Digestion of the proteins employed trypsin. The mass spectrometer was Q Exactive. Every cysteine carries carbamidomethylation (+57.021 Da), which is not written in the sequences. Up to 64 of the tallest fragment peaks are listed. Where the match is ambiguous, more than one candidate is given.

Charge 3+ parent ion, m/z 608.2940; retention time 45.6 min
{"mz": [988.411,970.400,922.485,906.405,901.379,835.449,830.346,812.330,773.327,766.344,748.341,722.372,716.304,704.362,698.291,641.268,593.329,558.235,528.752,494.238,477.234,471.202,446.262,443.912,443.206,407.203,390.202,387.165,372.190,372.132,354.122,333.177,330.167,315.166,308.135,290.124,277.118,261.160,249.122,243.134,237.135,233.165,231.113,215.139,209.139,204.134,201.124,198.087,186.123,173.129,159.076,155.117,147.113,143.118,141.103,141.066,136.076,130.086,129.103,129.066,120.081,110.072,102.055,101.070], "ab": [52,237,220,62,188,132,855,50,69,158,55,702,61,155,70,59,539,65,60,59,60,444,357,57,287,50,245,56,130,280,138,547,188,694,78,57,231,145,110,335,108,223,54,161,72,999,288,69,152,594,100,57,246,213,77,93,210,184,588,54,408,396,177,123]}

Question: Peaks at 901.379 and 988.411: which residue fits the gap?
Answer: With a residue mass of 87.032, serine (S) matches the gap of 87.032.

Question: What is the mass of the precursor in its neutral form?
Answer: 1821.860 Da, the result of (m/z minus 1.00728) times 3.

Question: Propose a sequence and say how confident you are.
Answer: M[Oxidation]SHVSTGGGASLEFLEGK (0.99)

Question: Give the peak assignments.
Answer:
GA-CO internal: 101.07
imm. E: 102.06
imm. H: 110.07
imm. F: 120.08
GA internal: 129.07
y1-H2O: 129.10
y1-NH3: 130.09
TG-H2O internal: 141.07
y1: 147.11
TG internal: 159.08
SL-CO internal: 173.13
y2-H2O: 186.12
SL internal: 201.12
y2: 204.13
HV-CO internal: 209.14
LE-CO internal: 215.14
FL-CO internal: 233.17
HV internal: 237.14
LE internal: 243.13
EF-CO internal: 249.12
FL internal: 261.16
EF internal: 277.12
b3-CH4SO: 308.14
y3-H2O: 315.17
SLE internal: 330.17
y3: 333.18
b3-H2O: 354.12
b3: 372.13
LEF-H2O internal: 372.19
b8++: 387.17
LEF internal: 390.20
b4-CH4SO: 407.20
a4: 443.21
y4: 446.26
b4: 471.20
SLEF internal: 477.23
b5-CH4SO: 494.24
b5: 558.24
y5: 593.33
b6-H2O: 641.27
b7-H2O: 698.29
y6-H2O: 704.36
b7: 716.30
y6: 722.37
b9-CH4SO: 766.34
b8: 773.33
b9-H2O: 812.33
b9: 830.35
y7: 835.45
b10: 901.38
y8: 922.49
b11-H2O: 970.40
b11: 988.41

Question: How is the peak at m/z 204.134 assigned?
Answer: Ion y2 is the peak at m/z 204.134: the last 2 residues (GK), charge 1+.

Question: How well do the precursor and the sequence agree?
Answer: The calculated m/z comes out at 608.2928, for an error of +1.9 ppm.

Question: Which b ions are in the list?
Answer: b3, b4, b5, b7, b8, b9, b10 and b11.

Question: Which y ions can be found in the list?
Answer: y1, y2, y3, y4, y5, y6, y7 and y8.